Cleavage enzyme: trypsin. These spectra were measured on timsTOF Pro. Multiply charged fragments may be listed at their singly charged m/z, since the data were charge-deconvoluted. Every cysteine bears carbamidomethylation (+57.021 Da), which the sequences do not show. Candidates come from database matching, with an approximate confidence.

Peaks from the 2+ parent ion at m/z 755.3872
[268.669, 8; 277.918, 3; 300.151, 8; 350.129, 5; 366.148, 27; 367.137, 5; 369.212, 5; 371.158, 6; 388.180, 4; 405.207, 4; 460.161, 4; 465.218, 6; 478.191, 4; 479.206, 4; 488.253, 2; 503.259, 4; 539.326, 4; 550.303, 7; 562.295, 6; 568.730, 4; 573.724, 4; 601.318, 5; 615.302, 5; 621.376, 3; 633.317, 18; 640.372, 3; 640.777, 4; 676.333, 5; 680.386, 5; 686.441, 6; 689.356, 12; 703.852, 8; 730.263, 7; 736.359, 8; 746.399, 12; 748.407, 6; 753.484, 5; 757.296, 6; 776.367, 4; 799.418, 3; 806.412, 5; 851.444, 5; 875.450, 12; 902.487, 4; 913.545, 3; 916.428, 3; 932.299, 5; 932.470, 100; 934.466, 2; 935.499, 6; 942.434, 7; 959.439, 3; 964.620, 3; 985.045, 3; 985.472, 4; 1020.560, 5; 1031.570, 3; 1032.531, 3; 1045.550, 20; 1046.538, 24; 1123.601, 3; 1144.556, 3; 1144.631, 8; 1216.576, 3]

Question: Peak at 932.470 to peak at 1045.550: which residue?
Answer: Peak-to-peak difference 113.080; matches leucine or isoleucine (L/I), residue mass 113.084.

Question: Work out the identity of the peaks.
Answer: 366.148 -> b3; 388.180 -> y3-17; 405.207 -> y3; 465.218 -> b4; 615.302 -> y5-18; 633.317 -> y5; 746.399 -> y6; 875.450 -> y7; 932.470 -> y8; 1045.550 -> y9; 1144.631 -> y10

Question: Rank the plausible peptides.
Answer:
1. SMFVLGELVETER (99%)